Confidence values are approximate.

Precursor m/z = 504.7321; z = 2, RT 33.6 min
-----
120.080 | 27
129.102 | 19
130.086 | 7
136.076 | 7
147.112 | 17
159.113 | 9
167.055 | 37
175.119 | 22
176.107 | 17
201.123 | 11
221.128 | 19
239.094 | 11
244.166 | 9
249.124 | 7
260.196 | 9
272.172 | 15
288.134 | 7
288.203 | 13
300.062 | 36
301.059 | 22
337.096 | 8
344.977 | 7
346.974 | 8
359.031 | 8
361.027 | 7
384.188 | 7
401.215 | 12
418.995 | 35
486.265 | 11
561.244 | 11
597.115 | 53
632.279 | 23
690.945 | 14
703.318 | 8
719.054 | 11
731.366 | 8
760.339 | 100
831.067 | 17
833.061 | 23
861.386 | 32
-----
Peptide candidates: {"FTGAAC[+57.0215]PER": 0.99}
Mods: carbamidomethylation on C6 | Formula: C42H65N13O14S | Calculated mass: 1007.4495 Da | Mass error: +0.2 ppm | Share of listed intensity explained: 38% | Backbone bonds with an ion: 7 of 8 | Neutral mass: 1007.450 Da | Order not fixed by the main ion series: P7-E8
What each peak is:
  760.339 y7
  861.386 y8
  120.080 imm F
  632.279 y5
  175.119 y1
  221.128 a2
  401.215 y3
  561.244 y4
  703.318 y6
  288.134 b3-H2O
  249.124 b2
  384.188 y3-NH3

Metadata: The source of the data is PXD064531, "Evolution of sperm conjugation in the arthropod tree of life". The study traces how sperm conjugation evolved across arthropods and uses comparative proteomics of spermatostyles (sperm conjugate structures) from true bugs to test for molecular convergence with beetles. Spermatostyles pooled from several males were prepared in two replicate samples per species, each split into four gel slices. Experimental condition: organism: Cuerna striata; material: spermatostyles (pooled from several males); extract: SDS-PAGE gel slice, in-gel tryptic digest; fraction: gel slice 3. Digestion protease: trypsin. What were the spectra measured on? Orbitrap Fusion Lumos.